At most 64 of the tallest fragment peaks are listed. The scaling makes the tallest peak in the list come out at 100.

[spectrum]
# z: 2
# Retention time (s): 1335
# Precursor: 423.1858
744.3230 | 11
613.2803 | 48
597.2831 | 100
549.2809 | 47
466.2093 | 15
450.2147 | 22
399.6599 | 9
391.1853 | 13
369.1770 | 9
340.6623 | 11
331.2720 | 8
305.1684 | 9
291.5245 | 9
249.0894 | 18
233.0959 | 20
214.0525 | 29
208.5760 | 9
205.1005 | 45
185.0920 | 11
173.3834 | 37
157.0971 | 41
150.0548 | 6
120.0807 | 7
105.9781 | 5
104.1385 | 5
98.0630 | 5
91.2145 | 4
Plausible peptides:
#1 TMFSM[Oxidation]GR [70%]
#2 TM[Oxidation]FSMGR [25%]
From protein: Putrescine importer PuuP (puuP4, A0A0D8FRC7)
Position in protein: 323-329
Precursor neutral mass: 844.357 Da
Matched peaks under the best match:
466.2093 y(4)
613.2803 y(5)
744.3230 y(6)
233.0959 b(2)
549.2809 y(5)-CH4SO
205.1005 a(2)
391.1853 prec-CH4SO++
120.0807 immonium F

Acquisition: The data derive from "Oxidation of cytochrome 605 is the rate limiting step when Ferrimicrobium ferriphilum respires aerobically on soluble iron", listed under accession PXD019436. organism=Ferrimicrobium acidiphilum DSM 19497. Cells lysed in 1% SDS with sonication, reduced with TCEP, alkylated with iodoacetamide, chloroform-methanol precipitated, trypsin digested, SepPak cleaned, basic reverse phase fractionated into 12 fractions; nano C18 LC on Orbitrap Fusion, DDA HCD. Experimental condition: strain: DSM 19497; material: cells. The enzyme used for digestion was trypsin. Mass spectrometer: Orbitrap Fusion. Fragmentation method: HCD.